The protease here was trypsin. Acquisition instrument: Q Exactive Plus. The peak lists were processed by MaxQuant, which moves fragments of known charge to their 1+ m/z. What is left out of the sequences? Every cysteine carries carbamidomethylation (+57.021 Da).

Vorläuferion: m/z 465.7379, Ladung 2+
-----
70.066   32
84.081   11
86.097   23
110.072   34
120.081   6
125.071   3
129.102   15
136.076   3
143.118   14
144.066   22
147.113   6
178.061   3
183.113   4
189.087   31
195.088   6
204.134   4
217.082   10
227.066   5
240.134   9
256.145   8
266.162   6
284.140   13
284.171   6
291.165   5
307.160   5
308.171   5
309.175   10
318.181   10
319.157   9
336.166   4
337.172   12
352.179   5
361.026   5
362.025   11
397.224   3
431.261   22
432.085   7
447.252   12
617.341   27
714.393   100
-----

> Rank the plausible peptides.
DTPWLNGK
Probability: 0.99

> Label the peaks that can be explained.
{"714.393": "y6", "70.066": "imm(P)", "189.087": "a2", "617.341": "y5", "86.097": "imm(L/I)", "431.261": "y4", "129.102": "y1-H2O", "284.140": "int PW", "84.081": "imm(K-NH3)", "318.181": "y3", "309.175": "y5++", "217.082": "b2", "256.145": "int PW-CO", "147.113": "y1", "204.134": "y2", "397.224": "int PWL"}